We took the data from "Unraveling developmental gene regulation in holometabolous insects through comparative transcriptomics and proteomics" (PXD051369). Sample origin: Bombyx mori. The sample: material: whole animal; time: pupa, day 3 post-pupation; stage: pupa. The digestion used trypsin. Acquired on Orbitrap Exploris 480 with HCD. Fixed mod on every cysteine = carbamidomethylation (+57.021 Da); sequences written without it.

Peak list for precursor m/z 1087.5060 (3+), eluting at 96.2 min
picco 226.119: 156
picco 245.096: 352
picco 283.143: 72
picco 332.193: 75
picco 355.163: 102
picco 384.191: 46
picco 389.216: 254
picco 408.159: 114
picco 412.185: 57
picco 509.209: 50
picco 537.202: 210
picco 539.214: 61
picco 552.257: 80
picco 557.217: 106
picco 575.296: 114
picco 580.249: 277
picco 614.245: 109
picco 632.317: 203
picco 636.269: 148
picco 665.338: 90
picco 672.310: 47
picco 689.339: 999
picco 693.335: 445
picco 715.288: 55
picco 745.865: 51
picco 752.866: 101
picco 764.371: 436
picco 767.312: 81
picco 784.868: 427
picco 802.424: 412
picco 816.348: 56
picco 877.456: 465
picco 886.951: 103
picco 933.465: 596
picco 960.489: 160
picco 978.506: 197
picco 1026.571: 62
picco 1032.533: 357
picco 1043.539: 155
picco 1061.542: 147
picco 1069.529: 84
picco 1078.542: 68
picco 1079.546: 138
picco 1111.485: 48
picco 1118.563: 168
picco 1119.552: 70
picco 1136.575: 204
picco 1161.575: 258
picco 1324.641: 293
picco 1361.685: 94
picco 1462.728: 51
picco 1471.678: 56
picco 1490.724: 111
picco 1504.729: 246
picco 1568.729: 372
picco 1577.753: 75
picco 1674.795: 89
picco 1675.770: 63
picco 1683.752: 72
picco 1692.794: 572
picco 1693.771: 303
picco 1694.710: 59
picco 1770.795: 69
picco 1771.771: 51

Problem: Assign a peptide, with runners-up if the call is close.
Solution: AANDAHIALTTGPQESDPM[+15.9949]YEVMIGGWGNAK, 0.99

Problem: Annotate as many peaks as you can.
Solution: internal PQ (226.119); internal PM[+15.9949] (245.096); internal GPQ (283.143); y_3 (332.193); internal PQE (355.163); internal TGPQ (384.191); y_4 (389.216); internal PM[+15.9949]Y (408.159); internal GPQE (412.185); internal PM[+15.9949]YE (537.202); a_6 (552.257); y_5 (575.296); b_6 (580.249); y_6 (632.317); internal PM[+15.9949]YEV (636.269); a_7 (665.338); y_7-NH3 (672.310); y_7 (689.339); b_7 (693.335); b_15++ (745.865); y_14-CH4SO++ (752.866); b_8 (764.371); internal PM[+15.9949]YEVM (767.312); y_14++ (784.868); y_8 (802.424); b_9 (877.456); y_9 (933.465); b_10-H2O (960.489); b_10 (978.506); y_10 (1032.533); b_11-H2O (1061.542); b_11 (1079.546); b_12-H2O (1118.563); b_12-NH3 (1119.552); b_12 (1136.575); y_11 (1161.575); y_12 (1324.641); b_14 (1361.685); a_15 (1462.728); y_13 (1471.678); b_15 (1490.724); y_14-CH4SO (1504.729); y_14 (1568.729); b_16 (1577.753); b_17-NH3 (1675.770); y_15 (1683.752); b_17 (1692.794); y_16 (1770.795)

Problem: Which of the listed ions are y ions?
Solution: y3, y4, y5, y6, y7, y8, y9, y10, y11, y12, y13, y14, y15 and y16.